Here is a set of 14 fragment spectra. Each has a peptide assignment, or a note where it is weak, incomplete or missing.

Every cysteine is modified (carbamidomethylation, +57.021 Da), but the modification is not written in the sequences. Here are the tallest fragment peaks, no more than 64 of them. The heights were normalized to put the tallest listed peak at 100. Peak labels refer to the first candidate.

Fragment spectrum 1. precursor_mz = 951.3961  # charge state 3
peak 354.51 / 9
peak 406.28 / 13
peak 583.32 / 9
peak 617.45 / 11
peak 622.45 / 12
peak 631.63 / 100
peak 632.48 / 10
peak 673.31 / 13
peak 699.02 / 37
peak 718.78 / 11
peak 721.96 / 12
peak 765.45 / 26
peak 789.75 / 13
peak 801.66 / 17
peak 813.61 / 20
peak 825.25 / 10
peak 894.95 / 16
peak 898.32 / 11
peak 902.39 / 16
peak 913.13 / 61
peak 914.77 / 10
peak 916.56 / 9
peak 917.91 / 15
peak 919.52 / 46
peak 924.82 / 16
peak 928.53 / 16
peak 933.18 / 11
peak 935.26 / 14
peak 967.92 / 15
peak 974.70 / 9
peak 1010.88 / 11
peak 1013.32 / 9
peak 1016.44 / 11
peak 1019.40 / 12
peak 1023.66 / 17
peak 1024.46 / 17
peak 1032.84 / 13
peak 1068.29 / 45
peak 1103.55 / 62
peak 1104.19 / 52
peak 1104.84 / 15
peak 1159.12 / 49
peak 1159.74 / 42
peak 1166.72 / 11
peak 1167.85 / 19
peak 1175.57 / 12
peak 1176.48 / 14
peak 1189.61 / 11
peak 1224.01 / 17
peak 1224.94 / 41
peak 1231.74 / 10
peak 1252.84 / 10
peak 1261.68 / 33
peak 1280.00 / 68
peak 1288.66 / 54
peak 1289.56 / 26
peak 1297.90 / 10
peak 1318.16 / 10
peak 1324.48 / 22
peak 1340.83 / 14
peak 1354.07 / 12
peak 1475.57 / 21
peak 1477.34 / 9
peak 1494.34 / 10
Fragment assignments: 617.45 = y5, 813.61 = y7, 1261.68 = y11, 631.63 = y11++, 721.96 = y12++, 765.45 = y13++, 967.92 = y16++, 1032.84 = y17++, 1068.29 = y18++, 1103.55 = y19++, 1167.85 = y20++, 1224.01 = y21++, 1288.66 = y22++, 406.28 = b3, 1176.48 = b10, 1318.16 = b22++
Call: FEELQAAEEEFST(ph)PPSS(ph)PVFHDAK 55% / FEELQAAEEEFS(ph)TPPSS(ph)PVFHDAK 20% / FEELQAAEEEFST(ph)PPS(ph)SPVFHDAK 15% / FEELQAAEEEFS(ph)TPPS(ph)SPVFHDAK 5%
Observed mass: 2851.166 Da

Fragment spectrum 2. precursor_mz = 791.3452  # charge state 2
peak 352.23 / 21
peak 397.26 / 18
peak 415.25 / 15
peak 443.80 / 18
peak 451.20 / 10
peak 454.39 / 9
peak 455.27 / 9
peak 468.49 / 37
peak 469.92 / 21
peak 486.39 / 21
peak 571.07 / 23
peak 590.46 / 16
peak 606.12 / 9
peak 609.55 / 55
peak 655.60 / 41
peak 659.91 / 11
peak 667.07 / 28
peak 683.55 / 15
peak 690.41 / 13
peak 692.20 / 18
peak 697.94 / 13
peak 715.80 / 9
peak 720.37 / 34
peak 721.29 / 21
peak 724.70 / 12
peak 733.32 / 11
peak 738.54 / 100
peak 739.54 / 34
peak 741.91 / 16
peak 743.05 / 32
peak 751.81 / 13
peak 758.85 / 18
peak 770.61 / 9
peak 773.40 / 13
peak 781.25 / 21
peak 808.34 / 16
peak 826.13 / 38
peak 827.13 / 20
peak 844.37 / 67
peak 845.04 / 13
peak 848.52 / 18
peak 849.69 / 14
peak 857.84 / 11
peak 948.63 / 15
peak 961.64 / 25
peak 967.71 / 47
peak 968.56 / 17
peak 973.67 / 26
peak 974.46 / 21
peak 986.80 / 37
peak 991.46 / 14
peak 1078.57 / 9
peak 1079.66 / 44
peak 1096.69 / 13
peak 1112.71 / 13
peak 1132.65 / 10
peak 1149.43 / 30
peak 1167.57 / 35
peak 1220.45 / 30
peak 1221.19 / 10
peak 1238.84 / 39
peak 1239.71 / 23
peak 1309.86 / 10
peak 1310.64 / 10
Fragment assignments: 609.55 = y5, 738.54 = y6, 967.71 = y8, 1096.69 = y9, 1167.57 = y10, 1238.84 = y11, 1309.86 = y12, 655.60 = y12++, 415.25 = b5, 486.39 = b6, 844.37 = b9, 973.67 = b10, 397.26 = b5-H2O, 468.49 = b6-H2O, 739.54 = y6 isotope, 968.56 = y8 isotope, 1239.71 = y11 isotope
Call: NASAAAETQEPTS(ph)PK 85% / NASAAAETQEPT(ph)SPK 10%
Observed mass: 1580.676 Da; Order not shown by the fragments: N1-S3, T8-Q9, P11-K15

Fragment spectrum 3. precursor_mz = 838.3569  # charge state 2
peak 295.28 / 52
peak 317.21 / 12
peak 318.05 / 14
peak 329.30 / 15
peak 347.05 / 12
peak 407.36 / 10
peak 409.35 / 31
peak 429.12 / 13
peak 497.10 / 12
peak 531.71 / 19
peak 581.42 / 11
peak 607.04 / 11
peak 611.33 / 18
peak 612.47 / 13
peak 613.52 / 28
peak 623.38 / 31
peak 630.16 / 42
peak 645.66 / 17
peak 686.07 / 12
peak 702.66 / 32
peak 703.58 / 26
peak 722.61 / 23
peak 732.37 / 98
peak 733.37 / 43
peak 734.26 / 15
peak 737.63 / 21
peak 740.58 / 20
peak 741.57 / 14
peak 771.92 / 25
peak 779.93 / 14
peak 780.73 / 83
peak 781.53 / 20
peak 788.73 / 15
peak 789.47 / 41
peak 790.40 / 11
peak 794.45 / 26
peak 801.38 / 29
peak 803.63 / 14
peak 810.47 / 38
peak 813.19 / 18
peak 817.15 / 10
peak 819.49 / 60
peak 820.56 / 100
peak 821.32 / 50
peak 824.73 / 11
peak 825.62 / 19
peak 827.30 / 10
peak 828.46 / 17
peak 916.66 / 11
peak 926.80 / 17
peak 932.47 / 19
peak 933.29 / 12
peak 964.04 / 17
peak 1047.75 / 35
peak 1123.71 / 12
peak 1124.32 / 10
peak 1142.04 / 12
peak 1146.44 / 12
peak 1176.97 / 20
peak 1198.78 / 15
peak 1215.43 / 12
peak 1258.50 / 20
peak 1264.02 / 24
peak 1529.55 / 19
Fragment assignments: 531.71 = y5, 645.66 = y6, 732.37 = y7, 1047.75 = y10, 1176.97 = y11, 1264.02 = y12, 702.66 = y14-H3PO4++, 611.33 = b6-H2O, 789.47 = parent-H3PO4++, 733.37 = y7 isotope
Call: SSS(ph)ASEDSISNLAEAK 35% / SS(ph)SASEDSISNLAEAK 25% / S(ph)SSASEDSISNLAEAK 20% / SSSAS(ph)EDSISNLAEAK 10%
Observed mass: 1674.699 Da

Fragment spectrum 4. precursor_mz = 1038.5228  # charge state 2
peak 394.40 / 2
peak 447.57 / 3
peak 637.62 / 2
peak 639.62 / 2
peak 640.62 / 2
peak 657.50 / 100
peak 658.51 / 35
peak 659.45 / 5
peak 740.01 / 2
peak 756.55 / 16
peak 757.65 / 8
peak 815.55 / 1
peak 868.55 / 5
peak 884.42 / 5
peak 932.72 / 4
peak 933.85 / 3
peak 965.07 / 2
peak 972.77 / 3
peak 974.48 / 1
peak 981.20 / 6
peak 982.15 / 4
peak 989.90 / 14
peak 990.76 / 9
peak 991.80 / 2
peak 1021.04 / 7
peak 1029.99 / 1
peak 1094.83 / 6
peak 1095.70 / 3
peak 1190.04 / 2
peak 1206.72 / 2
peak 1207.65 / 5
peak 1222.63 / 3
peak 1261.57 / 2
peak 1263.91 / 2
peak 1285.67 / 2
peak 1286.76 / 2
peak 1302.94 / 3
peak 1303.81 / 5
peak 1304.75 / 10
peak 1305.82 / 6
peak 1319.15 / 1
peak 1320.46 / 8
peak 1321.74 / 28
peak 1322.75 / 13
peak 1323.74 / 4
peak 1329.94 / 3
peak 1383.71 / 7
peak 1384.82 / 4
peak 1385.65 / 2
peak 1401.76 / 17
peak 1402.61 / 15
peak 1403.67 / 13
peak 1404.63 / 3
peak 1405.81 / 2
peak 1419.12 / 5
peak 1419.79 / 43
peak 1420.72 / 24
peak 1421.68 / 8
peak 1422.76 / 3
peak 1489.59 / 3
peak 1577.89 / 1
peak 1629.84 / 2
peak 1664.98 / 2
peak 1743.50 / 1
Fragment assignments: 657.50 = y6, 756.55 = y7, 1094.83 = y10, 932.72 = y18++, 815.55 = b9, 1207.65 = b12, 1419.79 = b14, 1629.84 = b16, 639.62 = y6-H2O, 884.42 = b10-H3PO4, 1222.63 = b13-H3PO4, 1321.74 = b14-H3PO4, 1401.76 = b14-H2O, 989.90 = parent-H3PO4++, 658.51 = y6 isotope, 757.65 = y7 isotope, 1095.70 = y10 isotope, 1322.75 = b14-H3PO4 isotope, 1402.61 = b14-H2O isotope, 1420.72 = b14 isotope
Call: IVEASSGNGS(ph)PQLVPLNSVK 99%
Observed mass: 2075.031 Da; Order not shown by the fragments: I1-V2, E3-G9, P11-Q12, P15-L16, N17-K20

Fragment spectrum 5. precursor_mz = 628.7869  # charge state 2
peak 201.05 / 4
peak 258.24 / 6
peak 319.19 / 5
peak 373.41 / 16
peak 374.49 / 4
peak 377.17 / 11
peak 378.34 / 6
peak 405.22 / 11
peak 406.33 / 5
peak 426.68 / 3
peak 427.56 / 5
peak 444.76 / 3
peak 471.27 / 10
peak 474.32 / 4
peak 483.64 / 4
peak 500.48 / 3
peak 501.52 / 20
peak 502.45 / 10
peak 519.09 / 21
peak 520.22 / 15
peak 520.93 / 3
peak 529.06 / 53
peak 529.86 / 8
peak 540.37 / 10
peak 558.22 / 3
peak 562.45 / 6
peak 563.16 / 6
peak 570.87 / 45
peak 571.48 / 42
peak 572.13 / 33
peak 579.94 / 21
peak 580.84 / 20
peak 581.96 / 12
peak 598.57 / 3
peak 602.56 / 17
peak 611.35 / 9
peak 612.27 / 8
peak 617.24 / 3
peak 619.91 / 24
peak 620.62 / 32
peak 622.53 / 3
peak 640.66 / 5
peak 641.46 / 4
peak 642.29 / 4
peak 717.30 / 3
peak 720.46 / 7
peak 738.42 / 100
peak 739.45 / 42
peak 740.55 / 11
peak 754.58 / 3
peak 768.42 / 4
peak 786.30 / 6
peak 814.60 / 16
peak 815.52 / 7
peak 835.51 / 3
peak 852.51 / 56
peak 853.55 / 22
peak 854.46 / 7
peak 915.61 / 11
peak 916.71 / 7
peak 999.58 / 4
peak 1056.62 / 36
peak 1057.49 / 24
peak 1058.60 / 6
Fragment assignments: 373.41 = y3, 540.37 = y4, 738.42 = y6, 852.51 = y7, 999.58 = y8, 500.48 = y8++, 1056.62 = y9, 529.06 = y9++, 201.05 = b2, 405.22 = b4, 717.30 = b7, 720.46 = y6-H2O, 754.58 = y7-H3PO4, 835.51 = y7-NH3, 501.52 = b5-H2O, 786.30 = b8-H3PO4, 579.94 = parent-H3PO4++, 619.91 = parent-H2O++, 374.49 = y3 isotope, 739.45 = y6 isotope, 853.55 = y7 isotope, 1057.49 = y9 isotope
Call: SIGFNPTS(ph)PTR 98%
Observed mass: 1255.559 Da; Order not shown by the fragments: S1-I2, P6-T7, P9-R11

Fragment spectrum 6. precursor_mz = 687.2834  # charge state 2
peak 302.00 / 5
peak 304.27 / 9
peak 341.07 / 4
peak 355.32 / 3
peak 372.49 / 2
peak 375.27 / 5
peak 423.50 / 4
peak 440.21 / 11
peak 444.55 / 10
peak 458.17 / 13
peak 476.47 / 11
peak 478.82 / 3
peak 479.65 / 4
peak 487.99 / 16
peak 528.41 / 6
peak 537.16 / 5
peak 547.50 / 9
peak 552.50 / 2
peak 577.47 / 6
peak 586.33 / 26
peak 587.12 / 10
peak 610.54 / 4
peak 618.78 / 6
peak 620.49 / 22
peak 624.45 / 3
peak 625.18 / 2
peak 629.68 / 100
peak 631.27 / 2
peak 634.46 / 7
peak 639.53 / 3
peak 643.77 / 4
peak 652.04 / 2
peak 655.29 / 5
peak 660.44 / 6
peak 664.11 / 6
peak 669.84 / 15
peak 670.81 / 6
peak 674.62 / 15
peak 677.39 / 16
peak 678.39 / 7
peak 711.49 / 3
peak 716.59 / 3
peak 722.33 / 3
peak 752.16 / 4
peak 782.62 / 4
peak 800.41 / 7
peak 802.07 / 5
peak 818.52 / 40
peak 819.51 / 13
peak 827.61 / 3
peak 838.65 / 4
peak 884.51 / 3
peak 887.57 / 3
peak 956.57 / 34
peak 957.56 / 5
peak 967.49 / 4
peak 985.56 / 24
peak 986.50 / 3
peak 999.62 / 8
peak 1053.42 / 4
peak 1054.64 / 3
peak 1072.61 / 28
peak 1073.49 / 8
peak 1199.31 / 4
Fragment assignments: 304.27 = y2, 375.27 = y3, 476.47 = y4, 547.50 = y5, 634.46 = y6, 818.52 = y8, 985.56 = y9, 1072.61 = y10, 586.33 = y11++, 999.62 = b10, 887.57 = y9-H3PO4, 967.49 = y9-H2O, 444.55 = y9-H3PO4++, 487.99 = y10-H3PO4++, 722.33 = b7-H2O, 800.41 = b9-H3PO4, 819.51 = y8 isotope, 986.50 = y9 isotope, 1073.49 = y10 isotope
Call: SDVSS(ph)PSSATAER 98%
Observed mass: 1372.552 Da; Order not shown by the fragments: S1-D2, P6-S7, E12-R13

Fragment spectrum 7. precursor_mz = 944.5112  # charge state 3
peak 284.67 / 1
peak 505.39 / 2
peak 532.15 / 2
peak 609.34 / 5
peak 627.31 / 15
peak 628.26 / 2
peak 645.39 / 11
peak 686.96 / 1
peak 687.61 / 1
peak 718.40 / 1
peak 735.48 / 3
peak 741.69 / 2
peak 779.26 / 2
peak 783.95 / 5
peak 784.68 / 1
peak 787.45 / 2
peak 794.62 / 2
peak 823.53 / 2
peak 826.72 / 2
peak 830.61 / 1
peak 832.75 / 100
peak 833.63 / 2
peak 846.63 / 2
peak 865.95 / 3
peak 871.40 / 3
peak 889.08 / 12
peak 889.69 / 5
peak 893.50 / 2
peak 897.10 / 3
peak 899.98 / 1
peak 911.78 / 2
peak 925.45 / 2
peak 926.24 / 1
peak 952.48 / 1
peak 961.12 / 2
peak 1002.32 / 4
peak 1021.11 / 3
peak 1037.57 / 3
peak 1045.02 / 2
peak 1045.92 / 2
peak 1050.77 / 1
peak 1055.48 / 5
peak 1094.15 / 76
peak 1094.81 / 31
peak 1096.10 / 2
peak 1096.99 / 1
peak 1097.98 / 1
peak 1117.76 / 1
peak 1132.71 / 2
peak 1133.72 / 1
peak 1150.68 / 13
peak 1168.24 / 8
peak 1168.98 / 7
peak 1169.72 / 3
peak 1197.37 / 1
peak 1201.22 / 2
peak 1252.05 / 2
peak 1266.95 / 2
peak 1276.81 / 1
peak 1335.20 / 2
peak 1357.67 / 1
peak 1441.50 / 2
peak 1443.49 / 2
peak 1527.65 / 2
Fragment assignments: 832.75 = y16++, 889.08 = y17++, 1002.32 = y19++, 1094.15 = y21++, 1201.22 = y23++, 532.15 = b5, 645.39 = b6, 1055.48 = b10, 893.50 = y8-H2O, 627.31 = b6-H2O, 1037.57 = b10-H2O, 1150.68 = y22++ or b11-H2O, 628.26 = b6-H2O isotope
Call: SIETTIPSIILPPPPPGPLS(ph)PVTTAQK 55% / SIETTIPSIILPPPPPGPLSPVT(ph)TAQK 20% / SIETTIPSIILPPPPPGPLSPVTT(ph)AQK 20%
Observed mass: 2830.512 Da

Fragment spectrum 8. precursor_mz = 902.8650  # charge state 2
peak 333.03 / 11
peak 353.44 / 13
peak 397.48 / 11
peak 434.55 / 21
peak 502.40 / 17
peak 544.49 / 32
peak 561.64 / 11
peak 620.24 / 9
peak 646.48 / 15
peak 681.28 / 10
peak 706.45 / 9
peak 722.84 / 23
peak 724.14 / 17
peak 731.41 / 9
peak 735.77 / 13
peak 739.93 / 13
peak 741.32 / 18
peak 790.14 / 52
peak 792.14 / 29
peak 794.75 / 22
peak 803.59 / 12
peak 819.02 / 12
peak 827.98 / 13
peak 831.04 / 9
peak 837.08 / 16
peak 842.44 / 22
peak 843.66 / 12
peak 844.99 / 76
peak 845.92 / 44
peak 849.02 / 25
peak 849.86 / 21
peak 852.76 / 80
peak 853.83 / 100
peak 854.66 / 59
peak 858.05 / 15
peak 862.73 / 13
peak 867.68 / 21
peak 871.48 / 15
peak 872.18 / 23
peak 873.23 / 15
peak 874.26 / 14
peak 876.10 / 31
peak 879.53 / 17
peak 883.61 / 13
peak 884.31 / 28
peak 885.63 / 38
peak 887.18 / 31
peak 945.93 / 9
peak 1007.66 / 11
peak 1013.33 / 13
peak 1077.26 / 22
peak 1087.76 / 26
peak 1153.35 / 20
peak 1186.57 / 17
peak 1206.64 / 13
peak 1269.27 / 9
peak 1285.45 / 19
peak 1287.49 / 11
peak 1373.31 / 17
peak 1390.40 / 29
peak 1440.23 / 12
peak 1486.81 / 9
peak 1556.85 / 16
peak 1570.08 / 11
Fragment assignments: 620.24 = y6, 792.14 = y8, 879.53 = y9, 1390.40 = y13, 790.14 = y15++, 502.40 = b5, 1013.33 = b9, 1077.26 = y11-H3PO4, 1285.45 = y12-H2O, 1373.31 = y13-NH3, 853.83 = parent-H3PO4++
Call: LLTSSQS(ph)ESGN(deam)GEDSGR 85% / LLTSS(ph)QSESGN(deam)GEDSGR 10%
Observed mass: 1803.715 Da; Order not shown by the fragments: T3-S4, Q6-E8, G10-N11, G12-R17

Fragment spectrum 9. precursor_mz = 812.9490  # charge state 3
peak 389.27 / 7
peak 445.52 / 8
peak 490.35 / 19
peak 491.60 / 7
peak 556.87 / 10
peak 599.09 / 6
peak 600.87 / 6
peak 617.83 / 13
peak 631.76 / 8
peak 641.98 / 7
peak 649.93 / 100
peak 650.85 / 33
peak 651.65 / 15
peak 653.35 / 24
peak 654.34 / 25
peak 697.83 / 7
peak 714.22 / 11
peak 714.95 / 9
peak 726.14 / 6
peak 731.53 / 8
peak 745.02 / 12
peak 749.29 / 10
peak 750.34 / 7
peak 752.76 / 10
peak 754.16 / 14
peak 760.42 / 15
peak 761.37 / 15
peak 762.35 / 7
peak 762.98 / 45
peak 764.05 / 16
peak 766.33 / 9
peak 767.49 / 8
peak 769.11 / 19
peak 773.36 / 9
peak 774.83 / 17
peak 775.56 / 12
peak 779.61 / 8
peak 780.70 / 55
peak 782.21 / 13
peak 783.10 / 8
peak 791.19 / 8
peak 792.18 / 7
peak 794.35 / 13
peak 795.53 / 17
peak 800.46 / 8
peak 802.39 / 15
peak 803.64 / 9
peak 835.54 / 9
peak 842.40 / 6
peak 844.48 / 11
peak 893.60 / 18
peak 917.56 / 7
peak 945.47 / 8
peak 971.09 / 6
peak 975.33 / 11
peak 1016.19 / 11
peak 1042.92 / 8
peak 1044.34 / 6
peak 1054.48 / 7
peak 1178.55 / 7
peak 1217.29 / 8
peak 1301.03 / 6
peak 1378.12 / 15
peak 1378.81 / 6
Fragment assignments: none made
Call: unassigned
Observed mass: 2435.825 Da

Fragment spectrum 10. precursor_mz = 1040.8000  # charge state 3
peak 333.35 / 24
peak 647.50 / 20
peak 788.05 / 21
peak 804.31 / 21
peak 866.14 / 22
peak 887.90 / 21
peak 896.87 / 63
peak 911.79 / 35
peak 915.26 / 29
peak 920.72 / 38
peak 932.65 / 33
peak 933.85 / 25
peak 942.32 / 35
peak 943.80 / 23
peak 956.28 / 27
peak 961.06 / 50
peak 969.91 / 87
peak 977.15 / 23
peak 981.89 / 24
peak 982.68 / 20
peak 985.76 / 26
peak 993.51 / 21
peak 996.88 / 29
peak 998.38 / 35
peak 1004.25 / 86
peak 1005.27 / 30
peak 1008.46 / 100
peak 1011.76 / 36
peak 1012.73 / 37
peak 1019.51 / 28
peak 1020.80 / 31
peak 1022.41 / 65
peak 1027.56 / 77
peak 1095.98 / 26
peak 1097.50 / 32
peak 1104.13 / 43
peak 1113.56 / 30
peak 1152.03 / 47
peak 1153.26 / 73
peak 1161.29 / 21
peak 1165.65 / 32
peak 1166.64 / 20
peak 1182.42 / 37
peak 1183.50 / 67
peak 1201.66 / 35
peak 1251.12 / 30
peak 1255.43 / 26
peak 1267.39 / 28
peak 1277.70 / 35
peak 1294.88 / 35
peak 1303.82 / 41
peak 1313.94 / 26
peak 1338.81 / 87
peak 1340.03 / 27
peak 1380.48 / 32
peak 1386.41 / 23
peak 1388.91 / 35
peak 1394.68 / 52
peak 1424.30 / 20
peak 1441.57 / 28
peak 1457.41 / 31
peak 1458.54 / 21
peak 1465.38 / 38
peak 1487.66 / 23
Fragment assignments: none made
Call: no confident match
Observed mass: 3119.378 Da

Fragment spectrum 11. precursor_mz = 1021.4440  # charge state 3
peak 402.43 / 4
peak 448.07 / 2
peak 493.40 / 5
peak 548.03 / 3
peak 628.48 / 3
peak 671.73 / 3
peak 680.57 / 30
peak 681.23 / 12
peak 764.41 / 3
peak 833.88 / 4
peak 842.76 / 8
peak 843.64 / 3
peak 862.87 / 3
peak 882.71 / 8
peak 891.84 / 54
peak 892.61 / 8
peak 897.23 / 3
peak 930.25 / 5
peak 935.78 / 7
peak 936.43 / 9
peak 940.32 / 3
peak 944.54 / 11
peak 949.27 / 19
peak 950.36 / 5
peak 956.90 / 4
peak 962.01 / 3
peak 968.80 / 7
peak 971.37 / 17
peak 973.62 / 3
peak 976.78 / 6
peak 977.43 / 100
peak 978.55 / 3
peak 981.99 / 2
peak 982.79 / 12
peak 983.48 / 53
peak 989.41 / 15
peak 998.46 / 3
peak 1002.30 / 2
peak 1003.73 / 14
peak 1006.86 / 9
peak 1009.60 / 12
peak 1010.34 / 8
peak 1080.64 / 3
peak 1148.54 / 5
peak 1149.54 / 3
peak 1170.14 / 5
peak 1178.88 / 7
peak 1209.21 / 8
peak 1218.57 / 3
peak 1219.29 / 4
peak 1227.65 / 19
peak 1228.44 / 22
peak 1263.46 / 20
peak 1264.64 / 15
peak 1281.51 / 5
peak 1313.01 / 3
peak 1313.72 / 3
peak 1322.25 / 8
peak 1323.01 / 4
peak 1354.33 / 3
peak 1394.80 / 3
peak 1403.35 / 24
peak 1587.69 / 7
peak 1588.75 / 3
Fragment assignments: 628.48 = y6, 680.57 = y13++, 862.87 = y16++, 1006.86 = y19++, 1227.65 = y23++, 1403.35 = y26++, 1281.51 = b11, 1263.46 = b11-H2O, 1209.21 = b22-H2O++, 1322.25 = b24-H2O++, 891.84 = y17++ or b16-H2O++, 1264.64 = b11-H2O isotope
Call: EKPSS(ph)PPTFDDGPTS(ph)PPASLHEPEPSAK 50% / EKPS(ph)SPPTFDDGPTS(ph)PPASLHEPEPSAK 15% / EKPSS(ph)PPTFDDGPTSPPAS(ph)LHEPEPSAK 5% / EKPSS(ph)PPTFDDGPT(ph)SPPASLHEPEPSAK 5% / anything else 25%
Observed mass: 3061.310 Da

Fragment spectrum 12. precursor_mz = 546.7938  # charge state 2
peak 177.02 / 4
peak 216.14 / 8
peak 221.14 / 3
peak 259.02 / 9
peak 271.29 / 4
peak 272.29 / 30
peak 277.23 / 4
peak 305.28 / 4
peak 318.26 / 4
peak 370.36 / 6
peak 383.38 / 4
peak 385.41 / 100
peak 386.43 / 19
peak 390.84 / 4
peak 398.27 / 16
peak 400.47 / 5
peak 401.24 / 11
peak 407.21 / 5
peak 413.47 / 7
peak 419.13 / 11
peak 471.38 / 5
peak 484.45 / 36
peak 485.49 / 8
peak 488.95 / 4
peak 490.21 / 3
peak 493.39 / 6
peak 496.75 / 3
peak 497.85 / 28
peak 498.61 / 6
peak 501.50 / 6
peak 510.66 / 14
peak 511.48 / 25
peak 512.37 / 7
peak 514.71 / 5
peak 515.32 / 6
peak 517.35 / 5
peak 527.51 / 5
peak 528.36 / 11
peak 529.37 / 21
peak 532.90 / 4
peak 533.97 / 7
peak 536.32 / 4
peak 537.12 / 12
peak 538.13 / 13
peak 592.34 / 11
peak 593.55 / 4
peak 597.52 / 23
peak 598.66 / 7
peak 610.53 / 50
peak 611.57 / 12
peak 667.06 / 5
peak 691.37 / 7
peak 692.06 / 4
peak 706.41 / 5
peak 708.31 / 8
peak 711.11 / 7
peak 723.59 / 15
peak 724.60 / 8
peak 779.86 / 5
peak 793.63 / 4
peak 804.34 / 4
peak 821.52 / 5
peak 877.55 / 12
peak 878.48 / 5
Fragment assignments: 272.29 = y2, 385.41 = y3, 484.45 = y4, 597.52 = y5, 877.55 = y7, 216.14 = b2, 708.31 = b6, 821.52 = b7, 398.27 = b4-H3PO4, 511.48 = b5-H3PO4, 592.34 = b5-NH3, 610.53 = b6-H3PO4, 691.37 = b6-NH3, 723.59 = b7-H3PO4, 497.85 = parent-H3PO4++, 538.13 = parent-H2O++, 386.43 = y3 isotope, 485.49 = y4 isotope, 512.37 = b5-H3PO4 isotope, 598.66 = y5 isotope, 611.57 = b6-H3PO4 isotope, 724.60 = b7-H3PO4 isotope, 878.48 = y7 isotope
Call: TNS(ph)LLVLPR 90% / T(ph)NSLLVLPR 5%
Observed mass: 1091.573 Da; Order not shown by the fragments: T1-N2, S3-L4, P8-R9

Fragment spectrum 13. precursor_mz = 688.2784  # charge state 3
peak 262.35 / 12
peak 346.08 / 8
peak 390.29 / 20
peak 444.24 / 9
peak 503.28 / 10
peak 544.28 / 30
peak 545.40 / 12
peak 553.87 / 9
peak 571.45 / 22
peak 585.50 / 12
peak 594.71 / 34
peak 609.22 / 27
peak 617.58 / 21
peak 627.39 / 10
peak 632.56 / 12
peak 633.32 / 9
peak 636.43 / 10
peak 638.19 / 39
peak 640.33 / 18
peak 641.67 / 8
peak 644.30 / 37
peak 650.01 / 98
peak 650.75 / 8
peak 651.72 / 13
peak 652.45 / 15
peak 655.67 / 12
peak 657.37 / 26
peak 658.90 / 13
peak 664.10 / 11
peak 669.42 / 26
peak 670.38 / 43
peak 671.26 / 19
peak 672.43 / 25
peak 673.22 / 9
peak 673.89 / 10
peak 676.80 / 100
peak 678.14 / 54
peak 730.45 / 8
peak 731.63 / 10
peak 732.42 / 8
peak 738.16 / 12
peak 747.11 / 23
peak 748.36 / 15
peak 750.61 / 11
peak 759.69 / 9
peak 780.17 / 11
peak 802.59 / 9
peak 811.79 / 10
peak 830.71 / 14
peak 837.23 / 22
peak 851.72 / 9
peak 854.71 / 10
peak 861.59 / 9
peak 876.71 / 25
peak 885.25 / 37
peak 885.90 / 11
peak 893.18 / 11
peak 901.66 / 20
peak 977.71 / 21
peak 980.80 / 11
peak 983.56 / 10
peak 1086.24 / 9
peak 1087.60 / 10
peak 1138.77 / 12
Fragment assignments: 262.35 = y2, 390.29 = y3, 503.28 = y4, 632.56 = y5, 876.71 = y7, 977.71 = y8, 617.58 = y10++, 444.24 = b3, 594.71 = b9++, 658.90 = b10++, 901.66 = b14++, 730.45 = y6-NH3, 650.01 = b10-H2O++
Call: FQ(deam)S(ph)EEQQQTEDELQDK 85% / FQ(deam)SEEQQQT(ph)EDELQDK 10%
Observed mass: 2061.813 Da; Order not shown by the fragments: F1-S3, E4-Q6, D15-K16

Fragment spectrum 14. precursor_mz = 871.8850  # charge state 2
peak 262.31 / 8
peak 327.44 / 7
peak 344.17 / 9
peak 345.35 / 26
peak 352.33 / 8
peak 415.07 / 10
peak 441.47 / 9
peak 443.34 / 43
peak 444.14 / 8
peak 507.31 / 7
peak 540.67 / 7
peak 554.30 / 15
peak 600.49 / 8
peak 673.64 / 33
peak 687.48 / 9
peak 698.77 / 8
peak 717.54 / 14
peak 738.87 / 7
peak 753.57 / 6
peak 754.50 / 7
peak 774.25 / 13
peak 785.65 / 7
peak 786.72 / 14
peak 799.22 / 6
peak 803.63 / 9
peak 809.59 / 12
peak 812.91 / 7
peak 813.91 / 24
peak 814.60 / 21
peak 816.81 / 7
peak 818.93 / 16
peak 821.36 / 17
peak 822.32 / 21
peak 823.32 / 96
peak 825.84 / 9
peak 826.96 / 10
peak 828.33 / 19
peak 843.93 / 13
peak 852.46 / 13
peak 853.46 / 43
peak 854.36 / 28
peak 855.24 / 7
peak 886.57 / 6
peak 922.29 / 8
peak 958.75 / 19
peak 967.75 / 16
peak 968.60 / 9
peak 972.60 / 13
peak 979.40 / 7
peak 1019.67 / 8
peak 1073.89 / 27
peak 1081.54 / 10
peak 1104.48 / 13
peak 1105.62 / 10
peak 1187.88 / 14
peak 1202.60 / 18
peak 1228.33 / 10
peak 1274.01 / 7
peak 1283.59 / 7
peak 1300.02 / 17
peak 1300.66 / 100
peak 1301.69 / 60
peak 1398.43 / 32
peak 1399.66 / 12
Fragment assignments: 345.35 = y3, 687.48 = y7, 774.25 = y8, 1104.48 = y10, 1300.66 = y12, 814.60 = y15++, 344.17 = b3, 443.34 = b4, 1228.33 = b11, 1398.43 = b13, 1202.60 = y12-H3PO4, 1283.59 = y12-NH3, 823.32 = parent-H3PO4++, 444.14 = b4 isotope, 1301.69 = y12 isotope
Call: DNNVPVS(ph)YSGN(deam)GIPTK 60% / DNNVPVSYS(ph)GN(deam)GIPTK 40%
Observed mass: 1741.755 Da

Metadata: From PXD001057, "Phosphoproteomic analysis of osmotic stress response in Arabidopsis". The sample originates from Arabidopsis thaliana. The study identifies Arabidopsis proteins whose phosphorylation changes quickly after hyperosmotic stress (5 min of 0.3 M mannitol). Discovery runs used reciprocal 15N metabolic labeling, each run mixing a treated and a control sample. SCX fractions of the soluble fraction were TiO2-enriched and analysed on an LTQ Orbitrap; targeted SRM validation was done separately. Instrument of acquisition: LTQ Orbitrap. Expect fragment mass errors of up to 0.5 m/z.